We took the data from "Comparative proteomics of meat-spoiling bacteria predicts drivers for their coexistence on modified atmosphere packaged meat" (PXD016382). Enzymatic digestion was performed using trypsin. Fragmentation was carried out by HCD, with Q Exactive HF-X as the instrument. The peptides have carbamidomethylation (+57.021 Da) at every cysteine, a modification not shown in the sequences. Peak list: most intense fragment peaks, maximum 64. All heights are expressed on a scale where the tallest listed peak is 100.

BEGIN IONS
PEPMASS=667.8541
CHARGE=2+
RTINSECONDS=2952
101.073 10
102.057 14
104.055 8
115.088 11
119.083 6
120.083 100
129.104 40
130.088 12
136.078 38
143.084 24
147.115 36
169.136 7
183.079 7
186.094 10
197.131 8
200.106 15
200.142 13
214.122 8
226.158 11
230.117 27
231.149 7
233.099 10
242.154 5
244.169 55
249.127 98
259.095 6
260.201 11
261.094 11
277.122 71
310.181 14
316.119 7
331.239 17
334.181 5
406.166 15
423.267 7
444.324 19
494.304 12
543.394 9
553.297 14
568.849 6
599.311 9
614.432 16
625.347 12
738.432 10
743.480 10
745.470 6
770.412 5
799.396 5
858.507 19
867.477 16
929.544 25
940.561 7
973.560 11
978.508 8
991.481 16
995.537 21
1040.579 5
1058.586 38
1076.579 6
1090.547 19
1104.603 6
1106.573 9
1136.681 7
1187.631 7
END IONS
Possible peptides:
1) FEEADEAVLAIK [very strong, 99%]
Modified residues: none
Monoisotopic mass: 1333.6765 Da
Precursor mass error: +12.8 ppm
Bonds covered: 11 of 11
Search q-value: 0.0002
Measured neutral mass: 1333.694 Da
Labelled peaks: {"y(1)": 147.115, "y(2)": 260.201, "y(3)": 331.239, "y(4)": 444.324, "y(5)": 543.394, "y(6)": 614.432, "y(7)": 743.480, "y(8)": 858.507, "y(9)": 929.544, "y(10)": 1058.586, "y(11)": 1187.631, "b(2)": 277.122, "b(3)": 406.166, "y(1)-18": 129.104, "y(1)-17": 130.088, "y(10)-18": 1040.579, "a(2)": 249.127, "internal EE": 259.095, "internal EAD": 316.119, "immonium E": 102.057, "immonium F": 120.083}